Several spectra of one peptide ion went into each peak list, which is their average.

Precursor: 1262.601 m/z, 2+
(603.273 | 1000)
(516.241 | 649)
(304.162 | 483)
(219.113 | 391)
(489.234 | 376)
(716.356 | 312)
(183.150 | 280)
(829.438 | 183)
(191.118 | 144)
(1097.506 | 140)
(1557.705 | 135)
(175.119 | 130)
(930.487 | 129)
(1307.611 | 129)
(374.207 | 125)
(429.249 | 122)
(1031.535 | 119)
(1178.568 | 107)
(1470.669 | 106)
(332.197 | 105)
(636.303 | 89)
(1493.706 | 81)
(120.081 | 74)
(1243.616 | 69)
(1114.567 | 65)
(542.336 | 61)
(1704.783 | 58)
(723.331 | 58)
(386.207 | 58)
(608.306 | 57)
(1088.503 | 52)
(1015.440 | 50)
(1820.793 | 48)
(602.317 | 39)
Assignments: y1 (175.119), y2 (304.162), y4 (516.241), y5 (603.273), y6 (716.356), y7 (829.438), y8 (930.487), y9 (1031.535), y10 (1178.568), y11 (1307.611), y12 (1470.669), y13 (1557.705), y14 (1704.783), b2 (219.113), b3 (332.197), b4 (429.249), b5 (542.336), y10-CH4SO (1114.567), y11-CH4SO (1243.616), y13-CH4SO (1493.706), y18-NH3++ (1088.503), a2 (191.118), internal PIY (374.207), internal PIYD (489.234), internal PIYDF (636.303), internal PIYDFS (723.331), immonium F (120.081)
First choice: AFLPIYDFSYEM[Oxidation]TTLLSPDER
Reliability: 99%
Modifications: oxidation on M12; Molecular formula: C116H170N24O37S; Calculated monoisotopic mass: 2523.1879 Da; Bond coverage: 17 of 20; Taxon: Escherichia coli; Order not shown by the fragments: A1-F2, Y6-D7, P18-D19

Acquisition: Biological source: Escherichia coli. The spectra were recorded with HCD fragmentation.